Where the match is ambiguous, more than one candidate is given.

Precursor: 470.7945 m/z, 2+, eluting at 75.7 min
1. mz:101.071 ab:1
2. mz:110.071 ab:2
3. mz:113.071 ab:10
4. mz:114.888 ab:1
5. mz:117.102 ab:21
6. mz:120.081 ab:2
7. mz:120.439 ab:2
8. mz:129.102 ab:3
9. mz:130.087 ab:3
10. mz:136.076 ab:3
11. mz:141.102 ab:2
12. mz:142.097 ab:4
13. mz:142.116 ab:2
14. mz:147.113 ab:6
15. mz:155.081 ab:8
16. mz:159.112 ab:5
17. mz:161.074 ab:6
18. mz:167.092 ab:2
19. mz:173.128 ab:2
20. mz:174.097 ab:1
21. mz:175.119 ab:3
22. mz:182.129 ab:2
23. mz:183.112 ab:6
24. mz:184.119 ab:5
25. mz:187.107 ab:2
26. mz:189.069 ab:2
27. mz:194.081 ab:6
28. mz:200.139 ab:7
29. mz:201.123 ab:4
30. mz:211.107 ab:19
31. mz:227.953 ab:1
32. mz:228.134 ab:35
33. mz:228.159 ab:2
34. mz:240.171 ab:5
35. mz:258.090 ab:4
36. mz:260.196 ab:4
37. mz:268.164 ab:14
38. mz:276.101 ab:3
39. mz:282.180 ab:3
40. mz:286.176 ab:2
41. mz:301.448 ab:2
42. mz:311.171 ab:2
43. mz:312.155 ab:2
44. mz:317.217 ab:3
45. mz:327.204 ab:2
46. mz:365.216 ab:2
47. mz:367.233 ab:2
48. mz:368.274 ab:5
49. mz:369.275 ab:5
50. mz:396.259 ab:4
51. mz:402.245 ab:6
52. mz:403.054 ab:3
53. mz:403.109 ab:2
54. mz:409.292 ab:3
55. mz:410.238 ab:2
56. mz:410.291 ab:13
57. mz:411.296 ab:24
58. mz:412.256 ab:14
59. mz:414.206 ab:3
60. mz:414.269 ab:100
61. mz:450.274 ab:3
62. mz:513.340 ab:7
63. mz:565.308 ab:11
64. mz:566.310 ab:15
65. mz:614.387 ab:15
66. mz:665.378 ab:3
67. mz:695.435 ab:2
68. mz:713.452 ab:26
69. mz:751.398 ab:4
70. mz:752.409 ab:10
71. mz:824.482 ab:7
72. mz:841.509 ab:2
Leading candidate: VQVTVPGIK (prob. 99%)
Modifications: none; Chemical formula: C43H77N11O12; Calculated mass: 939.5753 Da; Share of listed intensity explained: 57%; Backbone bonds with an ion: 8 of 8; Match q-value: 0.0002; Residues the ladder does not order: none
Peak identities: 101.071 = imm Q, 129.102 = y1-H2O, 130.087 = y1-NH3, 147.113 = y1, 155.081 = int. PG, 173.128 = int. VT-CO, 183.112 = int. VT-H2O, 200.139 = a2, 201.123 = int. VT, 211.107 = b2-NH3, 228.134 = b2, 260.196 = y2, 268.164 = int. PGI, 317.217 = y3, 327.204 = b3, 367.233 = int. VPGI, 396.259 = y4-H2O, 410.238 = b4-H2O, 412.256 = y8-H2O++, 414.269 = y4, 513.340 = y5, 614.387 = y6, 695.435 = y7-H2O, 713.452 = y7, 824.482 = y8-NH3, 841.509 = y8

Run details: Species: Sus scrofa domesticus. Proteins were subjected to digestion with trypsin. Mass spectrometer Q Exactive HF, fragmentation HCD.